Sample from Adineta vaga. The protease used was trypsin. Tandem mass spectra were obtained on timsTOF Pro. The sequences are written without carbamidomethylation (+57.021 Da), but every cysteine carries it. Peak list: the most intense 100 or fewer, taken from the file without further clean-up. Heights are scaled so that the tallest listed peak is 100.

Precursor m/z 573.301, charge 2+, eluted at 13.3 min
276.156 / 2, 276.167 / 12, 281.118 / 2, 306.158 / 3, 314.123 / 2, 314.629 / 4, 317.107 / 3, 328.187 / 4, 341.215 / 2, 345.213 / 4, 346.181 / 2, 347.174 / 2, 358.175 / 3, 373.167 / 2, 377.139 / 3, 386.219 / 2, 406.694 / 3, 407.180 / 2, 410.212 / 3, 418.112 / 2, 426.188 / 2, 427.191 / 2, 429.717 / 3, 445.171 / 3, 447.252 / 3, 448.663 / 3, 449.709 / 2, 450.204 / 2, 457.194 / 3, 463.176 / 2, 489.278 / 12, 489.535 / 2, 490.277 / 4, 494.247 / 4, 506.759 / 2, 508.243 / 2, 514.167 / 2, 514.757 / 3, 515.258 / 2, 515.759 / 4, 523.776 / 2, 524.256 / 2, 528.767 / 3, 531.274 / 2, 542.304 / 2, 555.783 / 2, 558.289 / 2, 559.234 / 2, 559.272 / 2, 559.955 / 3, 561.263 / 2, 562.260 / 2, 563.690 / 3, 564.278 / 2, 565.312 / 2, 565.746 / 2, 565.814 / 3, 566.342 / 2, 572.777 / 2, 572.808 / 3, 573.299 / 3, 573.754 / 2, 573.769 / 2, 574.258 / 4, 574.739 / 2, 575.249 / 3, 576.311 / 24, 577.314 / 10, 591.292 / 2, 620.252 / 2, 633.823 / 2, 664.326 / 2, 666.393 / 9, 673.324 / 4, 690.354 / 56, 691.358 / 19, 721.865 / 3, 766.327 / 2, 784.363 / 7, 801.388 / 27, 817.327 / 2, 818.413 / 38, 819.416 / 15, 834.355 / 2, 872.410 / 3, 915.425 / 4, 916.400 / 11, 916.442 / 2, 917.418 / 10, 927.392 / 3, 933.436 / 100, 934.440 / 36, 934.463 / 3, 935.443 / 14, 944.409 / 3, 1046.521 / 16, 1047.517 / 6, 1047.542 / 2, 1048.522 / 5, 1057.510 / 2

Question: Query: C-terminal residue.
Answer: Arginine, symbol R.

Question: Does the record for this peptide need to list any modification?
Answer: Nope.

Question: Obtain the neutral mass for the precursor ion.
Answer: Multiplying (m/z − 1.00728) by 2 gives a neutral mass of 1144.587 Da.

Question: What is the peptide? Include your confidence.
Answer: VLDQNSNVTR 0.99

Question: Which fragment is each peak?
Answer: 276.167 y2 +TR, 489.278 y4 +NV, 576.311 y5 +S, 690.354 y6 +N, 818.413 y7 +Q, 933.436 y8 +D, 1046.521 y9 +L, 328.187 b3 +VLD, 673.324 y6-NH3, 801.388 y7-NH3, 915.425 y8-H2O, 514.757 y9-H2O++, 573.299 precursor++, 445.171 internal DQNS, 490.277 y4 isotope, 515.258 y9-H2O++ isotope, 577.314 y5 isotope, 691.358 y6 isotope, 819.416 y7 isotope, 934.440 y8 isotope, 935.443 y8 2nd isotope, 1047.517 y9 isotope, 1048.522 y9 2nd isotope

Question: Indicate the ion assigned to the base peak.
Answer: The signal at m/z 933.436 is annotated y8: the last 8 residues (DQNSNVTR), charge 1+.

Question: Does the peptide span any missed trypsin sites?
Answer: Zero missed sites.

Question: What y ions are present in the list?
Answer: y2, y4, y5, y6, y7, y8 and y9.